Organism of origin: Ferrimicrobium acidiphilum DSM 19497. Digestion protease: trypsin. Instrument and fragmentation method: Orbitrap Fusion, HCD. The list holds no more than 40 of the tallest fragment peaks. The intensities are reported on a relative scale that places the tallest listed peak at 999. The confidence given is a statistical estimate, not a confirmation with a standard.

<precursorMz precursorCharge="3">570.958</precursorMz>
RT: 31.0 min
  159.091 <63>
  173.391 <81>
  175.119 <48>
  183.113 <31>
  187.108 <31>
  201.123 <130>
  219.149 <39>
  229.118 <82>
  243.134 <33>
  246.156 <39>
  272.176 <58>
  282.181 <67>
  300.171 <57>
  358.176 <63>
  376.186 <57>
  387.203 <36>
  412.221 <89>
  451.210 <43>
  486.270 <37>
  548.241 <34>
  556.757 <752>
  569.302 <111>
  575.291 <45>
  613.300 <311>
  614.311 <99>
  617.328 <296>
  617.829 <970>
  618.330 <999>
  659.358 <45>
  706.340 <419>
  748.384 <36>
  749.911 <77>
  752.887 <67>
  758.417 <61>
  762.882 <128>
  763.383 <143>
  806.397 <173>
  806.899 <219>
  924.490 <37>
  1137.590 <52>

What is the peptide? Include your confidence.
1. VSLWIPNPNDERDR, 0.99

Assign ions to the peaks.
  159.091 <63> Imm-W
  173.391 <81> ?
  175.119 <48> y1
  183.113 <31> ?
  187.108 <31> b2
  201.123 <130> ?
  219.149 <39> ?
  229.118 <82> ?
  243.134 <33> ?
  246.156 <39> ?
  272.176 <58> ?
  282.181 <67> b3-H2O
  300.171 <57> ?
  358.176 <63> ?
  376.186 <57> ?
  387.203 <36> SLW internal
  412.221 <89> ?
  451.210 <43> y7++
  486.270 <37> b4
  548.241 <34> y9-NH3++
  556.757 <752> y9++
  569.302 <111> ?
  575.291 <45> y4
  613.300 <311> y10++
  614.311 <99> ?
  617.328 <296> ?
  617.829 <970> ?
  618.330 <999> ?
  659.358 <45> ?
  706.340 <419> y11++
  748.384 <36> ?
  749.911 <77> ?
  752.887 <67> ?
  758.417 <61> ?
  762.882 <128> y12++
  763.383 <143> y12++ isotope
  806.397 <173> y13++
  806.899 <219> y13++ isotope
  924.490 <37> ?
  1137.590 <52> ?

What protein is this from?
Mycothiol synthase (mshD3, A0A0D8FUG1), residues 111 to 124.

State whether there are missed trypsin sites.
The chain stayed uncut after R12, which makes 1.

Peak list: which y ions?
y1, y4, y7, y9, y10, y11, y12 and y13.

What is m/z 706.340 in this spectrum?
Ion y11++ is the peak at m/z 706.340: the last 11 residues (WIPNPNDERDR), charge 2+.